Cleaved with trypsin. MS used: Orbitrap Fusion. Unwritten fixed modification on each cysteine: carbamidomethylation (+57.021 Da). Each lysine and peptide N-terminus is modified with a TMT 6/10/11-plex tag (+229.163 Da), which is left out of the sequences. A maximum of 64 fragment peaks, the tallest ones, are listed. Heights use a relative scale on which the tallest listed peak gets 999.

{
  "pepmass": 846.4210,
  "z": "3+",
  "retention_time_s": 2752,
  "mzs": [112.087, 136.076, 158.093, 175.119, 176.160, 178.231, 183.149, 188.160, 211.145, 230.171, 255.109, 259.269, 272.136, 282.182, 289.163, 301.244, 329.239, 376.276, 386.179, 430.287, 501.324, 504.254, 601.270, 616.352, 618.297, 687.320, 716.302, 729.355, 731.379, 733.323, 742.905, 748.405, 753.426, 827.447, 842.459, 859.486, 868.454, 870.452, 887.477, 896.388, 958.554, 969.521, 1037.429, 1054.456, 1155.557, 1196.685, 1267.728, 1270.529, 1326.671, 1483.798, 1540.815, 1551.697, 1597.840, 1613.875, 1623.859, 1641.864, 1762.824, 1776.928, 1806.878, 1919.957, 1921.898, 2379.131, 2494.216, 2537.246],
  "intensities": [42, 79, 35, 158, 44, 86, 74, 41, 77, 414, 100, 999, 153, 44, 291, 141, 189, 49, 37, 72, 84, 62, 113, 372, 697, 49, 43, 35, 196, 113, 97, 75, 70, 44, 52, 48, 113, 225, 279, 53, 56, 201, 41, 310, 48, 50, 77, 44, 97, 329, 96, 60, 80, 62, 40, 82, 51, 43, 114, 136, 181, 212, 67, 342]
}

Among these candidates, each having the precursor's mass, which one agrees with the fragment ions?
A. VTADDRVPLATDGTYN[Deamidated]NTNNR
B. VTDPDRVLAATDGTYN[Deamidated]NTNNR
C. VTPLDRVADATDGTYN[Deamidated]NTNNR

Final answer: A, VTADDRVPLATDGTYN[Deamidated]NTNNR.

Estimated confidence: confident, 99%
Matched peaks: 175.119 [y(1)], 289.163 [y(2)], 504.254 [y(4)], 618.297 [y(5)], 733.323 [y(6)], 896.388 [y(7)], 1054.456 [y(9)], 1270.529 [y(11)], 1551.697 [y(14)], 1806.878 [y(16)], 1921.898 [y(17)], 329.239 [b(1)], 430.287 [b(2)], 501.324 [b(3)], 616.352 [b(4)], 731.379 [b(5)], 887.477 [b(6)], 1196.685 [b(9)], 1267.728 [b(10)], 1483.798 [b(12)], 1540.815 [b(13)], 1641.864 [b(14)], 1919.957 [b(16)], 158.093 [y(1)-17], 272.136 [y(2)-17], 386.179 [y(3)-17], 601.270 [y(5)-17], 716.302 [y(6)-17], 1037.429 [y(9)-17], 870.452 [b(6)-17], 969.521 [b(7)-17], 1623.859 [b(14)-18], 301.244 [a(1)], 859.486 [a(6)], 1613.875 [a(14)], 2537.246 [prec], 183.149 [internal PL-28], 211.145 [internal PL], 282.182 [internal PLA], 112.087 [imm R-17], 136.076 [imm Y], 230.171 [intact tag]